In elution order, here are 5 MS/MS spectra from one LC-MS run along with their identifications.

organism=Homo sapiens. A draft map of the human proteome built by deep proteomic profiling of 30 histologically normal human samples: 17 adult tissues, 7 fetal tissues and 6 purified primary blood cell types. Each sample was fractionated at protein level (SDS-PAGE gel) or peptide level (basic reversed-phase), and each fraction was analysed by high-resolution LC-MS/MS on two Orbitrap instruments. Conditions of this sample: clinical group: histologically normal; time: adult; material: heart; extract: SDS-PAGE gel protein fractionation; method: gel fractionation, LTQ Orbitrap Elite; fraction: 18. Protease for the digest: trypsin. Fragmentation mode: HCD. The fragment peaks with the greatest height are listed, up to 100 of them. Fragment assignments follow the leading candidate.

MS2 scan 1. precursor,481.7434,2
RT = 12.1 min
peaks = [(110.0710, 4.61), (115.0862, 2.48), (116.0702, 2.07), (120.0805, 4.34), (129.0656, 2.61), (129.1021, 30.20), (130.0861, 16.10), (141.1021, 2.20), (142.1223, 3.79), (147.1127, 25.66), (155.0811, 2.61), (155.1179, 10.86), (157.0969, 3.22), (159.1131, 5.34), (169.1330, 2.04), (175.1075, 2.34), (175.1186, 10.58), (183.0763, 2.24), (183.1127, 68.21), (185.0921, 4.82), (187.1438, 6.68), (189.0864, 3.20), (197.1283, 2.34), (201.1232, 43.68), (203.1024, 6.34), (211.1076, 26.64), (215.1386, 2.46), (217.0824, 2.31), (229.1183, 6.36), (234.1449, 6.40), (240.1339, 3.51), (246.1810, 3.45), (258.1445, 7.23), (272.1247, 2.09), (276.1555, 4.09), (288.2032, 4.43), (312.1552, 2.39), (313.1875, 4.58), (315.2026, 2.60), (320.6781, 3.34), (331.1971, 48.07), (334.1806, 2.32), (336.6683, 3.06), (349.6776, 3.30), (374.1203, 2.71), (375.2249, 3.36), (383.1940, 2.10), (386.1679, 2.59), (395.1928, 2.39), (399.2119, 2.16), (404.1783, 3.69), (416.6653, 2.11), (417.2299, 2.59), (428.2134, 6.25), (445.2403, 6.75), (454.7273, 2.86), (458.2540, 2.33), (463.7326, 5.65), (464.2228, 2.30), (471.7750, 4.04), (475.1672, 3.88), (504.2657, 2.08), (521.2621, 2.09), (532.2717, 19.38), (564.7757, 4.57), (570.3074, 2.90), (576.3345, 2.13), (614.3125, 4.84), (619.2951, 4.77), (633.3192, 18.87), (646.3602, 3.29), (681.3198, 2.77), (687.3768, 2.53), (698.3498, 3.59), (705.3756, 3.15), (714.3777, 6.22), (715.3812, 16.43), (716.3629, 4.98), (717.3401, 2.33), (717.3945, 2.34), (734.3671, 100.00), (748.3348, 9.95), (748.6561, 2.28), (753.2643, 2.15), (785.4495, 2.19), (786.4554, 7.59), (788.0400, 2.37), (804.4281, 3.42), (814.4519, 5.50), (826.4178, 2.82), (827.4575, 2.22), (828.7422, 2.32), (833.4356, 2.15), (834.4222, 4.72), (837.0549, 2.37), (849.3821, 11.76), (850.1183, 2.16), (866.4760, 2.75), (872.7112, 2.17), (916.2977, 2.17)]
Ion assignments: 129.1021: y1-H2O, 130.0861: y1-NH3, 147.1127: y1, 157.0969: PS-CO internal, 175.1075: TT-CO internal, 185.0921: PS internal, 189.0864: TS internal, 201.1232: a2, 203.1024: TT internal, 211.1076: b2-H2O, 229.1183: b2, 234.1449: y2, 312.1552: b3-H2O, 313.1875: y3-H2O, 331.1971: y3, 386.1679: SNPS internal, 404.1783: TTSN internal, 428.2134: y4-NH3, 445.2403: y4, 532.2717: y5, 633.3192: y6, 716.3629: y7-H2O, 717.3401: y7-NH3, 734.3671: y7, 833.4356: y8
Possible peptides:
* (+42.01)-SVTTSNPSK - 99%

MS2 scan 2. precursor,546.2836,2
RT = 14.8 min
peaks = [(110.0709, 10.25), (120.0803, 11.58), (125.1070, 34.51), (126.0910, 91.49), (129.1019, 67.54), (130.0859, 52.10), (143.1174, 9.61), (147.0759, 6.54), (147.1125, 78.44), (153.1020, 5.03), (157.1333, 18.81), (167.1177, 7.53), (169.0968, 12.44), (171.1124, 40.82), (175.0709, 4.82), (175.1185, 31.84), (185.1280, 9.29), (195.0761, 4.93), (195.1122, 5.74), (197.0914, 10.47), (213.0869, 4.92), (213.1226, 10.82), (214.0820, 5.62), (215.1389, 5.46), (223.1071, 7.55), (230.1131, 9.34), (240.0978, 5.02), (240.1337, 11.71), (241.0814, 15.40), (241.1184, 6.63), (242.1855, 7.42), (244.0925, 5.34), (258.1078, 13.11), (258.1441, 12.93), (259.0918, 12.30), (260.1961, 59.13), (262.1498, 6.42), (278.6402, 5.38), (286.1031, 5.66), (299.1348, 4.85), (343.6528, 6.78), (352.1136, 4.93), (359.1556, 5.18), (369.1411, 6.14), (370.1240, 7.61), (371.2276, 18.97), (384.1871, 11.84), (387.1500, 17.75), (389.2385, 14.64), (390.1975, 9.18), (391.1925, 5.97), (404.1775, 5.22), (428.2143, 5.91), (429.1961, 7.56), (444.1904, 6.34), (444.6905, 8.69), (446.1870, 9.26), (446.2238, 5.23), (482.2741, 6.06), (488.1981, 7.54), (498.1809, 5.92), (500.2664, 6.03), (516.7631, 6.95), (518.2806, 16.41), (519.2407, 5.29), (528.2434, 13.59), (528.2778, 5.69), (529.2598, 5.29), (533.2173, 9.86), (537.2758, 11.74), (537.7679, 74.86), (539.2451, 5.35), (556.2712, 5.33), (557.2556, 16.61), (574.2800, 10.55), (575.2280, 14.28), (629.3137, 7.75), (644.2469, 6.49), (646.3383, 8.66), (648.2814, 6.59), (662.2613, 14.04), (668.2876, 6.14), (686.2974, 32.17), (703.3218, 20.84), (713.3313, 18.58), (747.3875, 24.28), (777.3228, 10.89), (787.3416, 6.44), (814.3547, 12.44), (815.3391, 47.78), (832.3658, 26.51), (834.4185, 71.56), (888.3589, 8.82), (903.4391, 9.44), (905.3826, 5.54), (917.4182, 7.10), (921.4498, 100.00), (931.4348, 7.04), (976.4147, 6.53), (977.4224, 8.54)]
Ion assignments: 129.1019: y1-H2O, 130.0859: y1-NH3, 143.1174: a1, 147.0759: SS-CO internal, 147.1125: y1, 171.1124: b1, 175.0709: SS internal, 230.1131: TQ internal, 240.0978: QE-H2O internal, 240.1337: b2-H2O, 241.0814: EE-H2O internal, 241.1184: b2-NH3, 242.1855: y2-H2O, 258.1078: QE internal, 258.1441: b2, 259.0918: EE internal, 260.1961: y2, 278.6402: b5-H2O^2, 343.6528: b6-NH3^2, 359.1556: TQE internal, 369.1411: QEE-H2O internal, 371.2276: y3-H2O, 387.1500: QEE internal, 389.2385: y3, 404.1775: SSTQ internal, 428.2143: b4-H2O, 429.1961: b4-NH3, 446.1870: STQE internal, 446.2238: b4, 488.1981: TQEE internal, 500.2664: y4-H2O, 518.2806: y4, 537.2758: precursor-H2O^2, 537.7679: precursor-NH3^2, 556.2712: b5-H2O, 557.2556: b5-NH3, 574.2800: b5, 629.3137: y5-NH3, 646.3383: y5, 686.2974: b6-NH3, 703.3218: b6, 747.3875: y6, 814.3547: b7-H2O, 815.3391: b7-NH3, 832.3658: b7, 834.4185: y7, 903.4391: y8-H2O, 921.4498: y8
Possible peptides:
* (+42.01)-KSSTQEEIK - 99%

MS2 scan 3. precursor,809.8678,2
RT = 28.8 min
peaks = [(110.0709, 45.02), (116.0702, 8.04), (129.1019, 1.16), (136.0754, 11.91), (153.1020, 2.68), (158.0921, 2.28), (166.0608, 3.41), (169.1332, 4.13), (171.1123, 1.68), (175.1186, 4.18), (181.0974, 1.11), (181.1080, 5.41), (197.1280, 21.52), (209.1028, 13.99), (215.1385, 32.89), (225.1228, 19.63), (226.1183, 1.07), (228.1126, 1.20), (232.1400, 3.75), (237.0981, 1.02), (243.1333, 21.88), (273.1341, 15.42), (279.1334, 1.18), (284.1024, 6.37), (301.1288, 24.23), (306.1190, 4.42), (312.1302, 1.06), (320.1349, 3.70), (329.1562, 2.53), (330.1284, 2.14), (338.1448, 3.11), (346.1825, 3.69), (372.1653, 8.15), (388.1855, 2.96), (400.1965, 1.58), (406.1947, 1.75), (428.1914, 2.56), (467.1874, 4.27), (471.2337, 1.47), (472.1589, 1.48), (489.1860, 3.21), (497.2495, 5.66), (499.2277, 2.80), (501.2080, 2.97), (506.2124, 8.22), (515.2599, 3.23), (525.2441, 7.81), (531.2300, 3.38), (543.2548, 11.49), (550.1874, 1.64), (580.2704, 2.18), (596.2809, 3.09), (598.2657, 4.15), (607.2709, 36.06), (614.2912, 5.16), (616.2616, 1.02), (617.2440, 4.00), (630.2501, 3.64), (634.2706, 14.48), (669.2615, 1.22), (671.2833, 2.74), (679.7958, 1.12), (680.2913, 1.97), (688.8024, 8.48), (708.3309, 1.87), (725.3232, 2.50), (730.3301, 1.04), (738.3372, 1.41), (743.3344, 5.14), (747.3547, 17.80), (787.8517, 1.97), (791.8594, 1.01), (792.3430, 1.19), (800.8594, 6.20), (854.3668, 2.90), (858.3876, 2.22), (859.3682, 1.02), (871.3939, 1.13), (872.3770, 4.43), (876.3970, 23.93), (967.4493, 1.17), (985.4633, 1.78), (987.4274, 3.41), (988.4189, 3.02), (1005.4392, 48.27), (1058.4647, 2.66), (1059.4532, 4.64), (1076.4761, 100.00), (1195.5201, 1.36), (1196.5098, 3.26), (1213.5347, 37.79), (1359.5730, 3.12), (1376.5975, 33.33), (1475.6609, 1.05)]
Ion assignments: 110.0709: Imm-H, 116.0702: a1, 136.0754: Imm-Y, 158.0921: y1-NH3, 175.1186: y1, 181.1080: HA-CO internal, 209.1028: HA internal, 215.1385: a2, 225.1228: b2-H2O, 232.1400: y2, 243.1333: b2, 273.1341: YH-CO internal, 301.1288: YH internal, 320.1349: HAE-H2O internal, 329.1562: y3-NH3, 330.1284: AEE internal, 338.1448: HAE internal, 346.1825: y3, 372.1653: YHA internal, 388.1855: b3-H2O, 400.1965: VYH internal, 406.1947: b3, 467.1874: HAEE internal, 471.2337: VYHA internal, 489.1860: y4-NH3, 501.2080: YHAE internal, 506.2124: y4, 515.2599: a4, 525.2441: b4-H2O, 543.2548: b4, 596.2809: b5-H2O, 598.2657: y10-H2O^2, 607.2709: y10^2, 614.2912: b5, 617.2440: y5-NH3, 634.2706: y5, 679.7958: y11-H2O^2, 680.2913: y11-NH3^2, 688.8024: y11^2, 725.3232: b6-H2O, 730.3301: y6-NH3, 738.3372: y12^2, 743.3344: b6, 747.3547: y6, 800.8594: precursor-H2O^2, 854.3668: b7-H2O, 858.3876: y7-H2O, 859.3682: y7-NH3, 872.3770: b7, 876.3970: y7, 967.4493: b8-H2O, 985.4633: b8, 987.4274: y8-H2O, 988.4189: y8-NH3, 1005.4392: y8, 1058.4647: y9-H2O, 1059.4532: y9-NH3, 1076.4761: y9, 1195.5201: y10-H2O, 1196.5098: y10-NH3, 1213.5347: y10, 1359.5730: y11-NH3, 1376.5975: y11, 1475.6609: y12
Possible peptides:
* (+42.01)-TVYHAEEIQC(+57.02)NGR - 99%

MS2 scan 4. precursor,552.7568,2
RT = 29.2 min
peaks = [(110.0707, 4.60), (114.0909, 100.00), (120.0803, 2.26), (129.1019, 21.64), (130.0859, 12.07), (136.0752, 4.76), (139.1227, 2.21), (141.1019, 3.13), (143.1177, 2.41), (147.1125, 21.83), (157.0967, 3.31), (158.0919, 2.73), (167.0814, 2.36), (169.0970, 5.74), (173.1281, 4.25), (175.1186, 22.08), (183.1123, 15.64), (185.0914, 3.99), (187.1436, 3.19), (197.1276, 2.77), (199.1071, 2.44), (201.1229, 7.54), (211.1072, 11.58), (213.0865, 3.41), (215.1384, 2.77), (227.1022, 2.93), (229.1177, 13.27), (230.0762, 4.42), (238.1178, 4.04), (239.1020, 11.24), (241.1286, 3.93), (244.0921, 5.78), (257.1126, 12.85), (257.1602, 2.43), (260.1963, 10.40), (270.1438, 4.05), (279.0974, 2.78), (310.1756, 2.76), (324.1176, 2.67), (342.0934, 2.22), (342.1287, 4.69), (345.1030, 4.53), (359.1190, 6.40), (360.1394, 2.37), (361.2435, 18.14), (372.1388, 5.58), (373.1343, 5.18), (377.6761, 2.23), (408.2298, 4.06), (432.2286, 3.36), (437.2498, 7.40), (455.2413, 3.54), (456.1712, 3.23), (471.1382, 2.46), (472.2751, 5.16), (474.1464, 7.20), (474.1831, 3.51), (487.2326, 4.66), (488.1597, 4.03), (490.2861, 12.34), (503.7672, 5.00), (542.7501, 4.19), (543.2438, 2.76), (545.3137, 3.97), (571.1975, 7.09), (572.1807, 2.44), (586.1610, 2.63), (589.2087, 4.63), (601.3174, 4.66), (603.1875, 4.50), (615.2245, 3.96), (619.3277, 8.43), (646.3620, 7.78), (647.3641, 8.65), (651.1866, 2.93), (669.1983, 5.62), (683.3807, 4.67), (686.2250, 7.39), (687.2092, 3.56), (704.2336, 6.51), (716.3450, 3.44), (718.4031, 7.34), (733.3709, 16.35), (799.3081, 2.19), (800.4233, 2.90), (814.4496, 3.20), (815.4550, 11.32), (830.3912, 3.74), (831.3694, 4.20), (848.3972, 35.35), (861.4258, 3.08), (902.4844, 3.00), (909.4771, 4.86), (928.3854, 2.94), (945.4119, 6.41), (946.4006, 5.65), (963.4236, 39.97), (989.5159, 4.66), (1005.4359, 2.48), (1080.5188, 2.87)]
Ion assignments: 114.0909: a1, 129.1019: y1-H2O, 130.0859: y1-NH3, 147.1125: y1, 187.1436: TI-CO internal, 197.1276: TI-H2O internal, 215.1384: TI internal, 229.1177: a2, 230.0762: DN internal, 239.1020: b2-H2O, 244.0921: NE internal, 257.1126: b2, 260.1963: y2, 342.1287: EET-H2O internal, 345.1030: DDN internal, 359.1190: DNE internal, 360.1394: EET internal, 361.2435: y3, 372.1388: b3, 373.1343: NEE internal, 472.2751: y4-H2O, 474.1464: DDNE internal, 474.1831: NEET internal, 488.1597: DNEE internal, 490.2861: y4, 601.3174: y5-H2O, 615.2245: b5, 619.3277: y5, 716.3450: y6-NH3, 733.3709: y6, 830.3912: y7-H2O, 831.3694: y7-NH3, 848.3972: y7, 945.4119: y8-H2O, 946.4006: y8-NH3, 963.4236: y8
Possible peptides:
* (+42.01)-VDDNEETIK - 99%

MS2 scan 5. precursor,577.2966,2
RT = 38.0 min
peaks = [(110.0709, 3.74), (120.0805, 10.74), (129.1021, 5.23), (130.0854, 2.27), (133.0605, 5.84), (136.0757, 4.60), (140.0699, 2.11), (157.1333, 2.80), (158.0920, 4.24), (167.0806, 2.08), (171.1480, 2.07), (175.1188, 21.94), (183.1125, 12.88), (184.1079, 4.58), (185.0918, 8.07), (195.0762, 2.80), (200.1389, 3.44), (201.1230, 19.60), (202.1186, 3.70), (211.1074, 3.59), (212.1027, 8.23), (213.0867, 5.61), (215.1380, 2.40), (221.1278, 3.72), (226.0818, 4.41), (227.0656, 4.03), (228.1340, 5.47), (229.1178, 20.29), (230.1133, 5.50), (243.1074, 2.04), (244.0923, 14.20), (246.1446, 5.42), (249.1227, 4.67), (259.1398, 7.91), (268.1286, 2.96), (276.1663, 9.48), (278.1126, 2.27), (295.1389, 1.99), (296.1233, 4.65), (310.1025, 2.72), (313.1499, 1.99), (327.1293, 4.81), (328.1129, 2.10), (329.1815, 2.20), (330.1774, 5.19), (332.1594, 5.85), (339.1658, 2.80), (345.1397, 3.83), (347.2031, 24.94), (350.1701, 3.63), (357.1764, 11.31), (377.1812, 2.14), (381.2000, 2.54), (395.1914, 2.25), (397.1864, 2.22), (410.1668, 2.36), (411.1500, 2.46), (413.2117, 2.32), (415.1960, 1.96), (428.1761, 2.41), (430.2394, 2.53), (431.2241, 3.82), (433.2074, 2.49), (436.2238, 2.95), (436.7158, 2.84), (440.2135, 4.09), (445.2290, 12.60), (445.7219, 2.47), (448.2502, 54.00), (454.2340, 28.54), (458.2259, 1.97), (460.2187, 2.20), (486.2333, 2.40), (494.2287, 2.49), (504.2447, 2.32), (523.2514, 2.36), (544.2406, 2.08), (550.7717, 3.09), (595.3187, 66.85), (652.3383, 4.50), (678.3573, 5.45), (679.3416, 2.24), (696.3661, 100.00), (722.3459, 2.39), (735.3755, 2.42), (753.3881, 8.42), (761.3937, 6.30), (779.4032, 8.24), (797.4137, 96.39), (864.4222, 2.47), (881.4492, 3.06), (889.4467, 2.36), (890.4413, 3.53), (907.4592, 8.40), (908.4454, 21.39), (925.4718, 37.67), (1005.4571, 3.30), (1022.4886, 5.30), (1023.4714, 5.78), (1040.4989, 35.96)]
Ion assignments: 120.0805: Imm-F, 158.0920: y1-NH3, 175.1188: y1, 201.1230: a2, 202.1186: QT-CO internal, 211.1074: b2-H2O, 212.1027: QT-H2O internal, 221.1278: TF-CO internal, 229.1178: b2, 230.1133: QT internal, 244.0923: N(+0.98)Q internal, 249.1227: TF internal, 259.1398: y2-NH3, 276.1663: y2, 327.1293: N(+0.98)QT-H2O internal, 329.1815: a3, 330.1774: y3-NH3, 332.1594: TTF-H2O internal, 339.1658: b3-H2O, 345.1397: N(+0.98)QT internal, 347.2031: y3, 350.1701: TTF internal, 357.1764: b3, 430.2394: y4-H2O, 431.2241: y4-NH3, 440.2135: b4-H2O, 448.2502: y4, 454.2340: y8-H2O^2, 458.2259: b4, 595.3187: y5, 678.3573: y6-H2O, 679.3416: y6-NH3, 696.3661: y6, 779.4032: y7-H2O, 797.4137: y7, 907.4592: y8-H2O, 908.4454: y8-NH3, 925.4718: y8, 1022.4886: y9-H2O, 1023.4714: y9-NH3, 1040.4989: y9
Possible peptides:
* LN(+0.98)QTTFTATR - 99%